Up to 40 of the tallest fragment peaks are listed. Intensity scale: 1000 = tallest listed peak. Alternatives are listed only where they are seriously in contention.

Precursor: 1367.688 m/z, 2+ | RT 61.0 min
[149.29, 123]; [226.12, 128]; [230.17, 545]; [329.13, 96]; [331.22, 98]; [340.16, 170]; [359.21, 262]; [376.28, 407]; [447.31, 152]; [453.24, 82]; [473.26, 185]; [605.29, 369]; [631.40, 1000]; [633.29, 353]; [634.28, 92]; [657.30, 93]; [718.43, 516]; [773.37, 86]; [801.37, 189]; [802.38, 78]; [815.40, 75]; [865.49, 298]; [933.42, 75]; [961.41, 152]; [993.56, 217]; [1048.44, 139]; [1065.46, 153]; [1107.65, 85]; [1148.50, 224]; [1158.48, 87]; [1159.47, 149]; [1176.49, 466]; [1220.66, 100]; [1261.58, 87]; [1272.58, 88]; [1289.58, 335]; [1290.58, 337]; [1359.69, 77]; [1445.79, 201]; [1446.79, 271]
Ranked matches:
#1 [+229.1629]-ENC[+57.0215]PAC[+57.0215]SQLPQNIQFSPSAK[+229.1629] 99%
Modifications: a TMT 6/10/11-plex tag on the N-terminus, carbamidomethylation on C3, carbamidomethylation on C6 and a TMT 6/10/11-plex tag on K20 | Share of listed intensity explained: 88% | Bond coverage: 14 of 19 | Observed mass: 2733.361 Da | Order taken from the database: P4-A5, P10-I13, P17-S18
Assignments:
| m/z | ion |
|---|---|
| 376.28 | y(1) |
| 447.31 | y(2) |
| 631.40 | y(4) |
| 718.43 | y(5) |
| 865.49 | y(6) |
| 993.56 | y(7) |
| 1445.79 | y(11) |
| 359.21 | b(1) |
| 473.26 | b(2) |
| 633.29 | b(3) |
| 801.37 | b(5) |
| 961.41 | b(6) |
| 1048.44 | b(7) |
| 1176.49 | b(8) |
| 1289.58 | b(9) |
| 1158.48 | b(8)-18 |
| 1159.47 | b(8)-17 |
| 331.22 | a(1) |
| 605.29 | a(3) |
| 1148.50 | a(8) |
| 1261.58 | a(9) |
| 226.12 | int(PQ) |
| 329.13 | int(C[+57.0215]PA) |
| 340.16 | int(PQN) |
| 453.24 | int(LPQN) |
| 657.30 | int(PAC[+57.0215]SQL) |
| 230.17 | whole tag |
| 1290.58 | b(9) 13C |
| 1446.79 | y(11) 13C |

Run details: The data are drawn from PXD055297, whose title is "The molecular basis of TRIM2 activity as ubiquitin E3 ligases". Organisms in this study: Homo sapiens and Mus musculus. Experimental condition: method: TMT isobaric labelling, high pH reversed-phase fractionation, nanoLC-MS/MS DDA; fraction: fraction 11. Digest: trypsin. How were the ions fragmented? By HCD.